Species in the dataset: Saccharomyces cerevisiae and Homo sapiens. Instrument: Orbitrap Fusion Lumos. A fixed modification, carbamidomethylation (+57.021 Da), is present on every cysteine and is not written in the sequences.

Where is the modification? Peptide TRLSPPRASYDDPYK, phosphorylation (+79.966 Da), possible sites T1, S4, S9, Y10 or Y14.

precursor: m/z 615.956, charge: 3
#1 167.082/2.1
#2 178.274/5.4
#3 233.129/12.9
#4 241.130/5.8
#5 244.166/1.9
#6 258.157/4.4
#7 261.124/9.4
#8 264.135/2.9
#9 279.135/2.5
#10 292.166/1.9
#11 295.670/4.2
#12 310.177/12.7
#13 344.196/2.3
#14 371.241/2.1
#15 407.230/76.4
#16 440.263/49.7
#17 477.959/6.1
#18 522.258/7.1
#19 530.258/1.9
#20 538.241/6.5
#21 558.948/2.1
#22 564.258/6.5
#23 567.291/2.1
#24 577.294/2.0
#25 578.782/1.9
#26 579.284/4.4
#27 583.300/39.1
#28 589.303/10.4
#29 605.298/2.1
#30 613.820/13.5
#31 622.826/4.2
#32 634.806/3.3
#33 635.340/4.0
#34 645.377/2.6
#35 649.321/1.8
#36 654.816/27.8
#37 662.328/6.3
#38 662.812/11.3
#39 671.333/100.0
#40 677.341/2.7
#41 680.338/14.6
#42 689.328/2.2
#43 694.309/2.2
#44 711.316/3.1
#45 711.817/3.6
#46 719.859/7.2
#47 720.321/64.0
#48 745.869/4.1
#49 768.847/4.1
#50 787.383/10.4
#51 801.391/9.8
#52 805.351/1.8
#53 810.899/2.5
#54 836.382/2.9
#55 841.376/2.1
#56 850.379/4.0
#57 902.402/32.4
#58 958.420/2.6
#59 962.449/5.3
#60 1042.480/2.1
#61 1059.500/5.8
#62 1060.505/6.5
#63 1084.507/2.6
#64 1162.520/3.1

b2 at 258.157 and b3 at 371.241 will fit S4 but will not fit T1. Evidence: b4 at 538.241, y11^2 at 654.816 and y8 at 958.420. Fits S4. Does not fit S9. Checked against b4 at 538.241, y11^2 at 654.816 and y8 at 958.420: S4 fits, no fit for Y10. The modification lies on S4, hence TRLS(ph)PPRASYDDPYK.

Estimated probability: 0.99
Peak assignments: 233.129 -> internal-PY-CO | 241.130 -> b2-NH3 | 258.157 -> b2 | 261.124 -> internal-PY | 292.166 -> y2-H2O | 310.177 -> y2 | 371.241 -> b3 | 407.230 -> y3 | 440.263 -> b4-H3PO4 | 522.258 -> y4 | 538.241 -> b4 | 583.300 -> parent-H3PO4^3 | 605.298 -> b10^2 | 613.820 -> b11-H3PO4^2 | 654.816 -> y11^2 | 662.812 -> b11^2 | 671.333 -> b12-H3PO4^2 | 689.328 -> y12-H3PO4^2 | 711.316 -> b12-H2O^2 | 711.817 -> b12-H2O^2 iso1 | 719.859 -> b13-H3PO4^2 | 720.321 -> b12^2 | 745.869 -> y13-H3PO4^2 | 768.847 -> b13^2 | 801.391 -> b14-H3PO4^2 | 841.376 -> b14-H2O^2 | 850.379 -> b14^2 | 958.420 -> y8